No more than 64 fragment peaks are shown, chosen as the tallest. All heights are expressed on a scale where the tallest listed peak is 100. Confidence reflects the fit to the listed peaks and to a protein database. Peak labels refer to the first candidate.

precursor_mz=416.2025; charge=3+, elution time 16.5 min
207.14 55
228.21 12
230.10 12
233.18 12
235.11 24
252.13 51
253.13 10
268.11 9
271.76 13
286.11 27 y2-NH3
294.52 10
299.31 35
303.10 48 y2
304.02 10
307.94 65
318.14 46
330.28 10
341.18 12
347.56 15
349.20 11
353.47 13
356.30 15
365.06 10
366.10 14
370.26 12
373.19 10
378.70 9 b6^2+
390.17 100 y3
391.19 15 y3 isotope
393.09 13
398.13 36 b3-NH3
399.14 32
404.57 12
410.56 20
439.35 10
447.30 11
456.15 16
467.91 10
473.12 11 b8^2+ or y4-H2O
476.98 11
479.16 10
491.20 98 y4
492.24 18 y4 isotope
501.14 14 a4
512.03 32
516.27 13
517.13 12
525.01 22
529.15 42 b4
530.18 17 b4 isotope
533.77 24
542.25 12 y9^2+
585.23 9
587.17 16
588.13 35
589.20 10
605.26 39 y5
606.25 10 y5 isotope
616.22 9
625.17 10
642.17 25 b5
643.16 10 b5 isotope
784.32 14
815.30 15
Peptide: YNHNLNTSQR
Confidence in the match: near certain, 99%
Alternative assignments: none
Precursor mass error: +0.5 ppm
Matched intensity: 38%
Bonds covered: 6 of 9
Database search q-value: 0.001
Protein match: Biotin synthase (bioB, P53557)
Taxon: Bacillus subtilis
Observed mass: 1245.586 Da

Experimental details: The sample was prepared from Bacillus subtilis subsp. subtilis NCIB 3610 = ATCC 6051 = DSM 10. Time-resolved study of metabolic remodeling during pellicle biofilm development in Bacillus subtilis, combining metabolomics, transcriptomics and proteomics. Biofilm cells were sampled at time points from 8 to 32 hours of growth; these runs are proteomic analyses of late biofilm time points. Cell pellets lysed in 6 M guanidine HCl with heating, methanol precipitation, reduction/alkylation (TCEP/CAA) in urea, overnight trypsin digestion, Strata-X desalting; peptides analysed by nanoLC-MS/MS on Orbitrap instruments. Sample conditions: strain: NCIB 3610; material: pellicle biofilm cells; time: 28 h. The digestion used trypsin. Which fragmentation method? HCD. The fragment scans are low resolution (about ±0.5 m/z).